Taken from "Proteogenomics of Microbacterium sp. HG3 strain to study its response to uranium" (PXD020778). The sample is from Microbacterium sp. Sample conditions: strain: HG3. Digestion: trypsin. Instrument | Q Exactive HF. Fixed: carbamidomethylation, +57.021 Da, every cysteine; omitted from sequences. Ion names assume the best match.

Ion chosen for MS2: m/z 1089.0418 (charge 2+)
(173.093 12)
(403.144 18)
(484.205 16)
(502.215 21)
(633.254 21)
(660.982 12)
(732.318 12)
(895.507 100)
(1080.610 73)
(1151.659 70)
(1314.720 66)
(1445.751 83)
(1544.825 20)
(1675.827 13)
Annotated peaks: {"895.507": "y8", "1080.610": "y10", "1151.659": "y11", "1314.720": "y12", "1445.751": "y13", "1544.825": "y14", "173.093": "b2", "403.144": "b4", "502.215": "b5", "633.254": "b6", "732.318": "b7", "484.205": "b5-H2O"}
Putative peptide: TADDVMVMYAGKPVEQAPVR - fairly high
Elemental formula: C94H153N25O30S2
Calculated monoisotopic mass: 2176.0657 Da
Explained intensity: 95%
Backbone bonds with an ion: 9 of 19
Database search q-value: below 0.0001
Measured neutral mass: 2176.069 Da
Stretches of unproven order: T1-A2, G11-K12, P13-R20